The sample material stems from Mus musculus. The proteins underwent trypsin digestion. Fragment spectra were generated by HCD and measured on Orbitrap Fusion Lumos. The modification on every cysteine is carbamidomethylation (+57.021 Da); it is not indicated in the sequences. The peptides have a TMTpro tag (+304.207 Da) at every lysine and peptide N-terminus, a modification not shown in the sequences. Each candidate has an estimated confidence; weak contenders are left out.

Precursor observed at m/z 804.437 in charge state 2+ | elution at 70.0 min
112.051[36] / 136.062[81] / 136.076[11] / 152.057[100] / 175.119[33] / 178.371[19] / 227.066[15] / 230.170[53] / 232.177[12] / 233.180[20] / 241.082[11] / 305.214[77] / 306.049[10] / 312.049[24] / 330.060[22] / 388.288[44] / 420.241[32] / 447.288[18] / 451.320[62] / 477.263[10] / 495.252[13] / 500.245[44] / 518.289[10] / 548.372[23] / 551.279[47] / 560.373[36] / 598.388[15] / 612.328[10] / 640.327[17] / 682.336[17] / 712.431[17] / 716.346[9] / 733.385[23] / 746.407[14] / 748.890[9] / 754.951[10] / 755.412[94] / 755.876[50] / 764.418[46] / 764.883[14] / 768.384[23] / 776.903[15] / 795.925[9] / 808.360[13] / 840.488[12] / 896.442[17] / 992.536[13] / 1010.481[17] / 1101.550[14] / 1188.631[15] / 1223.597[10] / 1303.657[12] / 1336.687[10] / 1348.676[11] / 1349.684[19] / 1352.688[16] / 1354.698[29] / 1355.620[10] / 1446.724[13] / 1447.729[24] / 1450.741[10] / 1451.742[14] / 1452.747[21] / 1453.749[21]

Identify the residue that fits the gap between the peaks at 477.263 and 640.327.
The peaks are 163.064 apart, matching tyrosine (Y) with residue mass 163.063.

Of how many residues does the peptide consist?
Its length is 8 residues.

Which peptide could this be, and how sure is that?
#1 DGYQQNFK (very strong)

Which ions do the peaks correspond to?
immonium Y = 136.076, tag ion = 305.214, b1 = 420.241, y1 = 451.320, b2 = 477.263, y2 = 598.388, a3 = 612.328, b3 = 640.327, y3 = 712.431, b4 = 768.384, prec-NH3++ = 795.925, y4 = 840.488, b5 = 896.442, b6 = 1010.481, y7 = 1188.631